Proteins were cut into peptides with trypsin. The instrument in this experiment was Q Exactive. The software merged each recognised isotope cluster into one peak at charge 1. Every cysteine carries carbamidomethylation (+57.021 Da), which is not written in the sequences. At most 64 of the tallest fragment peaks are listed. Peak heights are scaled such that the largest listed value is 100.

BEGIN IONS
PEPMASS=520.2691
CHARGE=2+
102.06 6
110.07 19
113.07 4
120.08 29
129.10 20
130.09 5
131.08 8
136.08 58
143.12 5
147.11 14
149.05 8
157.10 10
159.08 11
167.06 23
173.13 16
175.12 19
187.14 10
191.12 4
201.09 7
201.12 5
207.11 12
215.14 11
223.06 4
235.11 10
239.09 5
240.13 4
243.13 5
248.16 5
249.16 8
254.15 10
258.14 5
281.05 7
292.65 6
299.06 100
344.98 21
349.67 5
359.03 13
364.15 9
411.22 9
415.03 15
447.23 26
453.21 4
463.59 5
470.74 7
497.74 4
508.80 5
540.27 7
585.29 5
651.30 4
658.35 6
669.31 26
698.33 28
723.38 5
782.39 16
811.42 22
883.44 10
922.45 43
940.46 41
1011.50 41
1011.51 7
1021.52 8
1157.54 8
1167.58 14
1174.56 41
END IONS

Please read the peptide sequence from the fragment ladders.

Converting the precursor at m/z 520.2691 (2+) to neutral mass gives 1038.524 Da.

Start at 19.018 (water plus a proton) and follow the y series from the C-terminus:
y1 147.11: +128.09 = K
y2 248.16: +101.05 = T
y3 411.22: +163.06 = Y
y4 540.27: +129.05 = E
y5 669.31: +129.04 = E
y6 782.39: +113.08 = L/I
y7 883.44: +101.05 = T
y8 940.46: +57.02 = G
Delta (MH+ - last y): 99.07 = V

From a start of one proton (1.007), the b ions read from the N-terminal end:
b? 157.10: +156.09 = a mass that would fit R, or G + V
b? 258.14: +101.04 = T

matched_peptide = VGTLEEYTK; calculated_mass = 1038.523 Da. These steps cannot tell L from I.

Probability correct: 0.99
Identified fragments: imm(E) = 102.06 | a2 = 129.10 | y1-17 = 130.09 | imm(Y) = 136.08 | y1 = 147.11 | b2 = 157.10 | b3-18 = 240.13 | y2 = 248.16 | b3 = 258.14 | y3 = 411.22 | y8(2+) = 470.74 | y4 = 540.27 | y5-18 = 651.30 | y5 = 669.31 | y6 = 782.39 | y7 = 883.44 | y8-18 = 922.45 | y8 = 940.46